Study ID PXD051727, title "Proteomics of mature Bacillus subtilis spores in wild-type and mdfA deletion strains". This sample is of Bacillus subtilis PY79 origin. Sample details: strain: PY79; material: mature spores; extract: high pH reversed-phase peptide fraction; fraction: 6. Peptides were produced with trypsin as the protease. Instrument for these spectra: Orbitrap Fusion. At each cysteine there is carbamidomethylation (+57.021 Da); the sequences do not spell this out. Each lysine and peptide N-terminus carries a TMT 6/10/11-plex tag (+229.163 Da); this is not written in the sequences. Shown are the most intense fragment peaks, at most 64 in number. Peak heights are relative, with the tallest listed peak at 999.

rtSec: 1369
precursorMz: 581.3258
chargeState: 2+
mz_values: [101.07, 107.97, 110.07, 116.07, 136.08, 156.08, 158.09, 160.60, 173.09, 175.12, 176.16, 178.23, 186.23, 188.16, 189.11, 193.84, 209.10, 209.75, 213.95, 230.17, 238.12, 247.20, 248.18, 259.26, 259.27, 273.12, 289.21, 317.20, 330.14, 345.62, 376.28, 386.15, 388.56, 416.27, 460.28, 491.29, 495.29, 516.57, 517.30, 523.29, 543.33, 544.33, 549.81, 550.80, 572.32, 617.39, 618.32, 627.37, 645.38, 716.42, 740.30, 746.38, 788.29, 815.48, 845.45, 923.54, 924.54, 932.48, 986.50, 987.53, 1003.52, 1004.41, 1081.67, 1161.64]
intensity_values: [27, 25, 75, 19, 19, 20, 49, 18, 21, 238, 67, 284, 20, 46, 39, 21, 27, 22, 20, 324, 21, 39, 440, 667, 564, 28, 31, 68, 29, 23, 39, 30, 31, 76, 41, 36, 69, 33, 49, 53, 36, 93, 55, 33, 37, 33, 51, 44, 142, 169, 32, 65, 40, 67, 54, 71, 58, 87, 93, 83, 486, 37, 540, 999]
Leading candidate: SVQTAVGDR
Chance of being right: 0.99
Mods: only the fixed ones
Chemical formula: C45[13C]4H85N14[15N]O17
Error: +1.6 ppm
Matched intensity: 38%
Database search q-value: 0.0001
Species: Bacillus subtilis
Order taken from the database: G7-D8
Peak assignments: y1 175.12, y6 618.32, y7 746.38, y8 845.45, b1 317.20, b2 416.27, b3 544.33, b4 645.38, b5 716.42, b6 815.48, b8 987.53, y1-NH3 158.09, y2-NH3 273.12, y3-NH3 330.14, b4-H2O 627.37, a1 289.21, a4 617.39, prec-H2O++ 572.32, prec 1161.64, Imm-Q 101.07, cleaved tag 230.17